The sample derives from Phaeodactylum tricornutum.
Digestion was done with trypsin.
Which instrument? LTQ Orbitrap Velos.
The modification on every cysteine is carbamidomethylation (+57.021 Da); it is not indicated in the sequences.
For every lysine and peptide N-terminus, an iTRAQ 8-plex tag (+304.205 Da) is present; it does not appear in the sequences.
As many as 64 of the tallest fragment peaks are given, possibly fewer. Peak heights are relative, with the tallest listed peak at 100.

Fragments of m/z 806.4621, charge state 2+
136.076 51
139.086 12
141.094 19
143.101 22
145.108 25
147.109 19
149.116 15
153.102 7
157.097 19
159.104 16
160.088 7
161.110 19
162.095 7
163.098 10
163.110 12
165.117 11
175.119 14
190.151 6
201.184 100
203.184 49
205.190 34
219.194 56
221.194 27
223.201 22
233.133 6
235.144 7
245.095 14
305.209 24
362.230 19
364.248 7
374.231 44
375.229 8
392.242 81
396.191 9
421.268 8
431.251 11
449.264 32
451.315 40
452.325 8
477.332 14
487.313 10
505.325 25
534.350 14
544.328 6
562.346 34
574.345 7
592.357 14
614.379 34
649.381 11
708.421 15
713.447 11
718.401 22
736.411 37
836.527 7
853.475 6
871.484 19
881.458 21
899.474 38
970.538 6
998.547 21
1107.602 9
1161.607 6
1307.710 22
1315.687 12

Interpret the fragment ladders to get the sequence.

The neutral mass of the precursor (m/z 806.4621, 2+) is 1610.910 Da.

Here is the y series, read from the C-terminus and starting from water plus a proton (19.018):
y1 451.315: +432.297 = K(+304.21)
y2 614.379: +163.064 = Y
y3 713.447: +99.068 = V
y? 1107.602: +394.155 = an unassigned stretch
Beyond the last y ion, up to the whole peptide (MH+): 504.31 = a gap that fits L/I + S, or T + V, after taking off the terminal +304.21 (order open)

Reading the b ions from the N-terminus, with a proton (1.007) as the start:
b1 392.242: +391.235 = S with the terminal +304.21
b2 505.325: +113.083 = L/I
b3 592.357: +87.032 = S
b4 649.381: +57.024 = G
b5 736.411: +87.030 = S
b6 899.474: +163.063 = Y
b7 998.547: +99.073 = V
b8 1161.607: +163.060 = Y
Last b ion to whole peptide (MH+, less water): 432.30 = K(+304.21)

Matched to SISGSYVYK, 1610.913 Da calc. The steps do not tell L from I, so the letters chosen there are not shown by the ladders.

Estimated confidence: 0.99
Marked peaks:
451.315: y1 +K
614.379: y2 +Y
713.447: y3 +V
1107.602: y7
392.242: b1 +S
505.325: b2 +I
592.357: b3 +S
649.381: b4 +G
736.411: b5 +S
899.474: b6 +Y
998.547: b7 +V
1161.607: b8 +Y
487.313: b2-H2O
574.345: b3-H2O
718.401: b5-H2O
881.458: b6-H2O
364.248: a1
477.332: a2
708.421: a5
871.484: a6
136.076: imm Y
305.209: intact tag